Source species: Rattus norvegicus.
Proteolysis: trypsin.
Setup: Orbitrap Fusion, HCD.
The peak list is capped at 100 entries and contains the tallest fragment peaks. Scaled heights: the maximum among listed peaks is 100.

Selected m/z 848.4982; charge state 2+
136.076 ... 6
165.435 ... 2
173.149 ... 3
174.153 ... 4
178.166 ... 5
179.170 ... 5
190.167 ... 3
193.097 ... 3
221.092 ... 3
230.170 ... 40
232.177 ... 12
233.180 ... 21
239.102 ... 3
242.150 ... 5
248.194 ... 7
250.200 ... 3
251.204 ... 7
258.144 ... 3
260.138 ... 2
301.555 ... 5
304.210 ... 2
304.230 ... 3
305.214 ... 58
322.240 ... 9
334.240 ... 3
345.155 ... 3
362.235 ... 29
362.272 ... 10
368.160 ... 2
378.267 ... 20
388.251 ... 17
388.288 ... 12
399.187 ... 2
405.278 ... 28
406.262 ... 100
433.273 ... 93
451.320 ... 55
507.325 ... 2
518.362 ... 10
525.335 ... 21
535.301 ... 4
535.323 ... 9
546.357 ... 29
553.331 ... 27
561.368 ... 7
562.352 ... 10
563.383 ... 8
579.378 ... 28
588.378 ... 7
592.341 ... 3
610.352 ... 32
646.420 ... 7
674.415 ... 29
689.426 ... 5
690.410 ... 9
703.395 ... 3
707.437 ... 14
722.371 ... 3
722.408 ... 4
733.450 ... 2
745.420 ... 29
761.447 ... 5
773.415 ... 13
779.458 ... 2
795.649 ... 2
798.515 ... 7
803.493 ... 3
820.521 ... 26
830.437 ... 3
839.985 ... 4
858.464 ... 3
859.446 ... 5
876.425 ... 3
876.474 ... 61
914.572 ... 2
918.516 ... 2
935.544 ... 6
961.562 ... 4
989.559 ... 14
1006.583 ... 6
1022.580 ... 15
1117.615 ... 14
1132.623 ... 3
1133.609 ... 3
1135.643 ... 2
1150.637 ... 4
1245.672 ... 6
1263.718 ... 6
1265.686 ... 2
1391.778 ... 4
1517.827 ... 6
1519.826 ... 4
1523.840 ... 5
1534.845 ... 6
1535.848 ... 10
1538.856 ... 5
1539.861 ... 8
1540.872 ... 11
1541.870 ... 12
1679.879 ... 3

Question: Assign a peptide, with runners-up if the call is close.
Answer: {"(tmtpro)-QLQSDLQQK(tmtpro)": "99%"}

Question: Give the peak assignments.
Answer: 433.27 = b1; 876.47 = b5; 305.21 = whole tag; 451.32 = y1; 674.42 = b3; 546.36 = b2; 579.38 = y2; 405.28 = a1; 820.52 = y4; 1022.58 = y6; 989.56 = b6; 1117.62 = b7; 707.44 = y3; 562.35 = y2-NH3; 518.36 = a2; 690.41 = y3-NH3; 646.42 = a3; 561.37 = y2-H2O; 1263.72 = y8; 1245.67 = b8; 935.54 = y5; 761.45 = b4; 242.15 = LQ internal; 689.43 = y3-H2O; 859.45 = b5-NH3; 1150.64 = y7; 839.99 = precursor-NH3^2; 961.56 = a6; 1132.62 = y7-H2O; 858.46 = b5-H2O; 1133.61 = y7-NH3; 803.49 = y4-NH3; 918.52 = y5-NH3; 733.45 = a4

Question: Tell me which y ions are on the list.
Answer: y1, y2, y3, y4, y5, y6, y7 and y8.